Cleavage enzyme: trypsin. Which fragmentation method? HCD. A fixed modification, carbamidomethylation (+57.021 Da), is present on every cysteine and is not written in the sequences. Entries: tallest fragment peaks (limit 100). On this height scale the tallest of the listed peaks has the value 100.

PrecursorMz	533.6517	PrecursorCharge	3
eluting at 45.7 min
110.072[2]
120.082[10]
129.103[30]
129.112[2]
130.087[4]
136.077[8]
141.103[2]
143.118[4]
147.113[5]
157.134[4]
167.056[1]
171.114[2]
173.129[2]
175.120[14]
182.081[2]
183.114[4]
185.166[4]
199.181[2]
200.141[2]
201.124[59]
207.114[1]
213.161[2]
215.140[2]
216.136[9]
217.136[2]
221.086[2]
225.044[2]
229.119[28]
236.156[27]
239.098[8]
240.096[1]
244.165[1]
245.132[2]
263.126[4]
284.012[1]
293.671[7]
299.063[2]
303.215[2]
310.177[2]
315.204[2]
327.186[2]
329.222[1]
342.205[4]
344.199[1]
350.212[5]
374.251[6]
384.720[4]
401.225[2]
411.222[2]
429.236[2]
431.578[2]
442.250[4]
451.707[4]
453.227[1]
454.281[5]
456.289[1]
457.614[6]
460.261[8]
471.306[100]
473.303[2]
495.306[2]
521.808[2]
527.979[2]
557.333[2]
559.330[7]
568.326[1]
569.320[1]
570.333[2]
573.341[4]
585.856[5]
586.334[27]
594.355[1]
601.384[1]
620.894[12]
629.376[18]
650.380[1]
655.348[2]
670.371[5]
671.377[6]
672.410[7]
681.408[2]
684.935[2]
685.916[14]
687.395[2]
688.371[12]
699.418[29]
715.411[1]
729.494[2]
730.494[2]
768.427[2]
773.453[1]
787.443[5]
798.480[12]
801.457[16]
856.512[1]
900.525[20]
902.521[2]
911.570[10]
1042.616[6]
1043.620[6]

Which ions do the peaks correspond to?
175.120: y1 +R, 303.215: y2 +K, 374.251: y3 +A, 471.306: y4 +P, 236.156: y4^2, 586.334: y5 +D, 293.671: y5^2, 699.418: y6 +I, 350.212: y6^2, 798.480: y7 +V, 911.570: y8 +L, 456.289: y8^2, 1042.616: y9 +M, 521.808: y9^2, 585.856: y10^2 +K, 629.376: y11^2 +S, 685.916: y12^2 +L, 457.614: y12^3, 495.306: y13^3 +L, 229.119: b2 +DL, 342.205: b3 +L, 429.236: b4 +S, 557.333: b5 +K, 688.371: b6 +M, 801.457: b7 +L, 900.525: b8 +V, 454.281: y4-NH3, 568.326: y5-H2O, 681.408: y6-H2O, 411.222: b4-H2O, 442.250: b8-NH3^2, 201.124: a2, 527.979: precursor-NH3^3, 185.166: int(LV-CO), 200.141: int(AK), 213.161: int(LV), 216.136: int(SK), 217.136: int(ML-CO), 245.132: int(ML), 329.222: int(LSK), 344.199: int(MLV), 460.261: int(LSKM), 1043.620: y9 M+1

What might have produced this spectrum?
DLLSKMLVIDPAKR 0.99